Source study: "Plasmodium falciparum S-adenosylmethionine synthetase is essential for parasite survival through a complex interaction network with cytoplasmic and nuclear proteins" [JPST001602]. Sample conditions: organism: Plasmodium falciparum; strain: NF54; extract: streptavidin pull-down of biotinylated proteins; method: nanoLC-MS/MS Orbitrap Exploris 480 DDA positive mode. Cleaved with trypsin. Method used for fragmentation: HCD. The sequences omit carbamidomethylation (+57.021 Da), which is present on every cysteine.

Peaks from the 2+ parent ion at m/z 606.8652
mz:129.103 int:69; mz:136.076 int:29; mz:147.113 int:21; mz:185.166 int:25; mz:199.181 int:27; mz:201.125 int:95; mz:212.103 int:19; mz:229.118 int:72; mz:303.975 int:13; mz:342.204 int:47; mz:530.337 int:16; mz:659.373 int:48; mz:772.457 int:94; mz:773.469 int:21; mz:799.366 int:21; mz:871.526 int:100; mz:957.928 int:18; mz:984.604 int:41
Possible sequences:
* DIIVIEELIR, probability 99%
Modifications: none
Formula: C55H97N13O17
Mass error: +2.7 ppm
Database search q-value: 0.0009
Observed mass: 1211.716 Da
Order taken from the database: D1-I2, E7-R10
Identified fragments:
| m/z | ion |
|---|---|
| 530.34 | y4 |
| 659.37 | y5 |
| 772.46 | y6 |
| 871.53 | y7 |
| 984.60 | y8 |
| 229.12 | b2 |
| 342.20 | b3 |
| 201.13 | a2 |